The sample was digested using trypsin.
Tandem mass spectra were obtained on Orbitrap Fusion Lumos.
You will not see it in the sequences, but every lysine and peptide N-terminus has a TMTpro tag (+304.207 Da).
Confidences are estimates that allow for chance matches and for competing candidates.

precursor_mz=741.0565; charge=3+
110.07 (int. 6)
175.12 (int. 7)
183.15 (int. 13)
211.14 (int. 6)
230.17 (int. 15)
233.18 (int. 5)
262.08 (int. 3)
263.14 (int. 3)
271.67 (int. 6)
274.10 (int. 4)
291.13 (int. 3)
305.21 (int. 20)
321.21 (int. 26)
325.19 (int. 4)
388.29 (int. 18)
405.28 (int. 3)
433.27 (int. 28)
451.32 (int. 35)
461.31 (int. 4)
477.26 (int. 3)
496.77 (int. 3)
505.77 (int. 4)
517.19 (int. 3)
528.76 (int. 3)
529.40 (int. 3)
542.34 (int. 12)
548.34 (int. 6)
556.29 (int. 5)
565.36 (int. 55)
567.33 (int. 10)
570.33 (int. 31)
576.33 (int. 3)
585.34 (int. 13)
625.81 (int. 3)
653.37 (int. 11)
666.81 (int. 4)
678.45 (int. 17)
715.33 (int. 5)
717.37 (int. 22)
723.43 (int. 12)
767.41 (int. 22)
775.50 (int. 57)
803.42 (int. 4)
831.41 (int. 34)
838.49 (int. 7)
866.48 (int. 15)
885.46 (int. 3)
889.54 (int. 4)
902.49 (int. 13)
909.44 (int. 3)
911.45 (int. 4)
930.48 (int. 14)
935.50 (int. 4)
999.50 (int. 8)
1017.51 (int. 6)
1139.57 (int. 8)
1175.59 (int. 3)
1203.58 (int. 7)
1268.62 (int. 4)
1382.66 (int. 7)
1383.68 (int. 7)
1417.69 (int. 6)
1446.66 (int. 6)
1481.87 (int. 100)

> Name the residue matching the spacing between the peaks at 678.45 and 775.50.
Measured gap 97.05 versus residue mass 97.05: a match to proline (P).

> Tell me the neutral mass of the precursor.
2220.148 Da. Working: subtract the proton mass 1.00728 from the m/z, then multiply by 3.

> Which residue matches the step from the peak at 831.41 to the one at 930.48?
For a gap of 99.07, the match is valine (V), with residue mass 99.07.

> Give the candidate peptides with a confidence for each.
QHM[Oxidation]NVSGEENPLNK, 0.99

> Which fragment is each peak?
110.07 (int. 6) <imm H>
175.12 (int. 7) <unassigned>
183.15 (int. 13) <internal PL-CO>
211.14 (int. 6) <internal PL>
230.17 (int. 15) <unassigned>
233.18 (int. 5) <unassigned>
262.08 (int. 3) <internal M[Oxidation]N>
263.14 (int. 3) <unassigned>
271.67 (int. 6) <unassigned>
274.10 (int. 4) <internal SGE>
291.13 (int. 3) <unassigned>
305.21 (int. 20) <intact tag>
321.21 (int. 26) <unassigned>
325.19 (int. 4) <internal NPL>
388.29 (int. 18) <unassigned>
405.28 (int. 3) <a1>
433.27 (int. 28) <b1>
451.32 (int. 35) <y1>
461.31 (int. 4) <unassigned>
477.26 (int. 3) <unassigned>
496.77 (int. 3) <unassigned>
505.77 (int. 4) <unassigned>
517.19 (int. 3) <unassigned>
528.76 (int. 3) <b7-H2O(2+)>
529.40 (int. 3) <unassigned>
542.34 (int. 12) <a2>
548.34 (int. 6) <y2-NH3>
556.29 (int. 5) <unassigned>
565.36 (int. 55) <y2>
567.33 (int. 10) <unassigned>
570.33 (int. 31) <b2>
576.33 (int. 3) <unassigned>
585.34 (int. 13) <unassigned>
625.81 (int. 3) <unassigned>
653.37 (int. 11) <b3-CH4SO>
666.81 (int. 4) <b9(2+)>
678.45 (int. 17) <y3>
715.33 (int. 5) <unassigned>
717.37 (int. 22) <b3>
723.43 (int. 12) <unassigned>
767.41 (int. 22) <b4-CH4SO>
775.50 (int. 57) <y4>
803.42 (int. 4) <a4>
831.41 (int. 34) <b4>
838.49 (int. 7) <unassigned>
866.48 (int. 15) <b5-CH4SO>
885.46 (int. 3) <unassigned>
889.54 (int. 4) <y5>
902.49 (int. 13) <a5>
909.44 (int. 3) <unassigned>
911.45 (int. 4) <unassigned>
930.48 (int. 14) <b5>
935.50 (int. 4) <unassigned>
999.50 (int. 8) <b6-H2O>
1017.51 (int. 6) <b6>
1139.57 (int. 8) <b8-CH4SO>
1175.59 (int. 3) <a8>
1203.58 (int. 7) <b8>
1268.62 (int. 4) <b9-CH4SO>
1382.66 (int. 7) <b10-CH4SO>
1383.68 (int. 7) <unassigned>
1417.69 (int. 6) <unassigned>
1446.66 (int. 6) <b10>
1481.87 (int. 100) <unassigned>

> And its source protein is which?
Aminopeptidase B (Rnpep, Q8VCT3), residues 381 to 394.

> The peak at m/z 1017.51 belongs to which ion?
The peak at m/z 1017.51 is assigned to b6, which represents the first 6 residues (QHMNVS), charge 1+.